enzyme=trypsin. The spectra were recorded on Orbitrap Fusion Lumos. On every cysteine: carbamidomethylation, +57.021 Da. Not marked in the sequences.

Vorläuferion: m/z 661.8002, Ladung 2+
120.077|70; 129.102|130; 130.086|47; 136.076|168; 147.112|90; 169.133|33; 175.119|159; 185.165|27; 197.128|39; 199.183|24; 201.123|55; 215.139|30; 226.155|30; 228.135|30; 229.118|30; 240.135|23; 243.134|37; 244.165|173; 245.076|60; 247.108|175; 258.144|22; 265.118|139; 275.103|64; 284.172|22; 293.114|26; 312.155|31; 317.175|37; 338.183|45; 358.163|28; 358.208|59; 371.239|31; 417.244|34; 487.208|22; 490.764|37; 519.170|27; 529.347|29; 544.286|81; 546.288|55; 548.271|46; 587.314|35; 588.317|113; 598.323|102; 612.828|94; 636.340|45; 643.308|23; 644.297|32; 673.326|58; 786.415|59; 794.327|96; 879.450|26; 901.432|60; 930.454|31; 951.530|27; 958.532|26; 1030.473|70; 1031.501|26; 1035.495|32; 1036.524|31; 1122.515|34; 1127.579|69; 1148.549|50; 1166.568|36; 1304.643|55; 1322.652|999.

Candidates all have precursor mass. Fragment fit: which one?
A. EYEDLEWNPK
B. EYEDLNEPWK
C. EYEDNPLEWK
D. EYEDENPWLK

Option: A; peptide: EYEDLEWNPK.

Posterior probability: 0.99
Fragment assignments: y1-H2O (129.102) | y1-NH3 (130.086) | imm Y (136.076) | y1 (147.112) | y2-H2O (226.155) | y2 (244.165) | a2 (265.118) | b2-H2O (275.103) | b2 (293.114) | internal EDL (358.163) | y3 (358.208) | b4-H2O (519.170) | y4 (544.286) | y5 (673.326) | y6 (786.415) | y7 (901.432) | y8 (1030.473)